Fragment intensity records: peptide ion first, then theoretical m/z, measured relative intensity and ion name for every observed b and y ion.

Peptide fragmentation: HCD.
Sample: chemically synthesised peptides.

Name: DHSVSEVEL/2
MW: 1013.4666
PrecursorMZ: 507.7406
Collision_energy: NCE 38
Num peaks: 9
132.102 76 y1
253.093 100 b2
261.145 4 y2
340.125 57 b3
439.194 32 b4
526.226 23 b5
655.268 62 b6
754.337 19 b7
883.379 3 b8

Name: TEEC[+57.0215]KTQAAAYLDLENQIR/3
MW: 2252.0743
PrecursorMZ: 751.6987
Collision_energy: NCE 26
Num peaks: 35
175.119 15 y1
231.098 16 b2
288.203 10 y2
360.140 6 b3
386.719 4 y6(2+)
416.262 6 y3
474.708 9 b8(2+)
500.775 7 y8(2+)
510.227 25 b9(2+)
520.171 4 b4
530.305 28 y4
545.745 40 b10(2+)
582.306 8 y9(2+)
627.277 24 b11(2+)
648.266 3 b5
659.347 44 y5
683.819 5 b12(2+)
741.332 14 b13(2+)
749.313 3 b6
772.431 32 y6
862.396 1 b15(2+)
877.372 5 b7
887.458 100 y7
947.478 3 y16(2+)
948.409 8 b8
983.447 5 b17(2+)
1000.542 43 y8
1011.999 8 y17(2+)
1019.446 11 b9
1090.483 33 b10
1163.605 21 y9
1234.643 10 y10
1253.547 13 b11
1305.680 2 y11
1366.631 1 b12

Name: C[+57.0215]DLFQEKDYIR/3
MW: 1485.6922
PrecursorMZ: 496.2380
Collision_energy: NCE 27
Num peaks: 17
175.119 9 y1
276.065 34 b2
288.203 6 y2
347.698 9 y5(2+)
389.149 16 b3
412.219 6 y6(2+)
451.266 16 y3
476.248 22 y7(2+)
518.724 3 b8(2+)
536.217 4 b4
549.783 100 y8(2+)
566.293 31 y4
606.325 94 y9(2+)
663.838 81 y10(2+)
694.388 10 y5
823.431 13 y6
951.489 6 y7

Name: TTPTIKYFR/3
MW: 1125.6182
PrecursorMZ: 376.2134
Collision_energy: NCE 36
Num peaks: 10
175.119 63 y1
203.103 19 b2
307.176 3 y4(2+)
322.187 31 y2
414.242 4 y6(2+)
462.769 4 y7(2+)
485.251 84 y3
613.346 100 y4
726.430 49 y5
827.477 57 y6

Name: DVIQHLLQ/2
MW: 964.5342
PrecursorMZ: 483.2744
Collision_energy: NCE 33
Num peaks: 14
147.076 33 y1
215.103 99 b2
260.160 5 y2
297.156 4 b5(2+)
328.187 12 b3
373.245 1 y3
376.227 4 y6(2+)
456.245 7 b4
510.303 26 y4
593.304 70 b5
638.362 8 y5
706.388 100 b6
751.446 21 y6
819.472 30 b7

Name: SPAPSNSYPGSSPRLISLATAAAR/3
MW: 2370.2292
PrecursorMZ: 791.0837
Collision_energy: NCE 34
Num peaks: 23
175.119 15 y1
185.092 52 b2
246.156 1 y2
256.129 23 b3
353.182 2 b4
388.230 2 y4
489.278 2 y5
560.315 3 y6
620.380 5 y12(2+)
663.896 3 y13(2+)
673.399 1 y7
707.412 2 y14(2+)
735.923 5 y15(2+)
760.431 6 y8
784.449 100 y16(2+)
865.981 21 y17(2+)
873.515 3 y9
909.497 20 y18(2+)
966.518 19 y19(2+)
986.599 2 y10
1010.035 31 y20(2+)
1058.561 62 y21(2+)
1094.079 22 y22(2+)

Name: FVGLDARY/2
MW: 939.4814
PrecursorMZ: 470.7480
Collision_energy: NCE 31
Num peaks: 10
182.081 10 y1
247.144 13 b2
304.166 5 b3
338.182 1 y2
397.214 2 y7(2+)
409.219 22 y3
524.246 9 y4
637.330 5 y5
694.352 100 y6
793.420 9 y7

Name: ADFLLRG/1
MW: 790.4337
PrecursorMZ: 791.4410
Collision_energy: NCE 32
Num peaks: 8
232.140 3 y2
334.140 39 b3
345.224 3 y3
447.224 18 b4
458.309 2 y4
560.308 5 b5
605.377 100 y5
716.409 8 b6

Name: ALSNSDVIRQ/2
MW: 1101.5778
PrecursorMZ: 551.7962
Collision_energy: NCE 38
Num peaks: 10
147.076 4 y1
185.128 30 b2
272.160 5 b3
303.178 21 y2
416.262 22 y3
515.330 38 y4
630.357 24 y5
717.389 39 y6
831.432 27 y7
918.464 100 y8